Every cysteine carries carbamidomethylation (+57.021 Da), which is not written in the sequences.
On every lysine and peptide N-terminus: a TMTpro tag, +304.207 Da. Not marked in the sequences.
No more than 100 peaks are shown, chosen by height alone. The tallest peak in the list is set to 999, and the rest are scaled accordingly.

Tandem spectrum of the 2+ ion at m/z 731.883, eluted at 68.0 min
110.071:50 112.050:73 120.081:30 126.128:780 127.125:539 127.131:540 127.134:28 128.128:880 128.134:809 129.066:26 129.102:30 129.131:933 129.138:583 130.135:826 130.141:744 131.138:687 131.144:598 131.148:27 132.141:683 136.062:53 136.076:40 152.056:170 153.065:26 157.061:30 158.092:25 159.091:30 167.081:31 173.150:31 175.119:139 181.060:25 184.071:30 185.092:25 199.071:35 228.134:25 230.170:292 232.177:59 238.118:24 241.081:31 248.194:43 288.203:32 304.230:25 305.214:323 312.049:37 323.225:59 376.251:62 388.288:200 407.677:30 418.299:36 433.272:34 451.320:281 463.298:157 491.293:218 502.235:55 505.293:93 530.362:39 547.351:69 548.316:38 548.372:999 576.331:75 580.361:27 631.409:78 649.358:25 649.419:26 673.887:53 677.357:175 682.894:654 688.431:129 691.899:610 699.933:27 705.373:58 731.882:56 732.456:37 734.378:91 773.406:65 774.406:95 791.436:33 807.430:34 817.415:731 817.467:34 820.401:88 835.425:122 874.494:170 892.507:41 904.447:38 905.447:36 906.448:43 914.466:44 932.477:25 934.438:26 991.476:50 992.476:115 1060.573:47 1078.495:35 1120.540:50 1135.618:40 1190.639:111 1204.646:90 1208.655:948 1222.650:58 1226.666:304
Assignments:
mz,ion
451.32,y1
548.37,y2
491.29,b1
548.32,b2
677.36,b3
734.38,b4
530.36,y2-H2O
631.41,y3-H3PO4
688.43,y4-H3PO4
817.47,y5-H3PO4
874.49,y6-H3PO4
817.42,b5-H3PO4
914.47,b6-H3PO4
463.30,a1
649.36,a3
682.89,prec-H3PO4++
731.88,prec++
159.09,W immonium
305.21,cleaved tag
126.13,reporter ion
127.13,reporter ion
127.13,reporter ion
127.13,reporter ion
128.13,reporter ion
128.13,reporter ion
129.13,reporter ion
129.14,reporter ion
130.14,reporter ion
130.14,reporter ion
131.14,reporter ion
131.14,reporter ion
131.15,reporter ion
132.14,reporter ion
Match: WGEGT[Phospho]PK (prob. 99%)
PTMs: phosphorylation on T5
Molecular formula: C51[13C]14H102N11[15N]4O20P
Monoisotopic mass: 1461.7514 Da
Backbone bonds with an ion: 6 of 6
Taxon: Mus musculus

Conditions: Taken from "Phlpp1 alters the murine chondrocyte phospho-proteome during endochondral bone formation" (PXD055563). Species of origin: Mus musculus. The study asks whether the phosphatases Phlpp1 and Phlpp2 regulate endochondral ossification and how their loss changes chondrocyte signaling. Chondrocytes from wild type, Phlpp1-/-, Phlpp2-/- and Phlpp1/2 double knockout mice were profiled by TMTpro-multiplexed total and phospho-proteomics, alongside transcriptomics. Sample details: material: chondrocytes; extract: phosphopeptide enriched (Fe-NTA); fraction: 01. The digestion used trypsin. The data come from Orbitrap Fusion Lumos.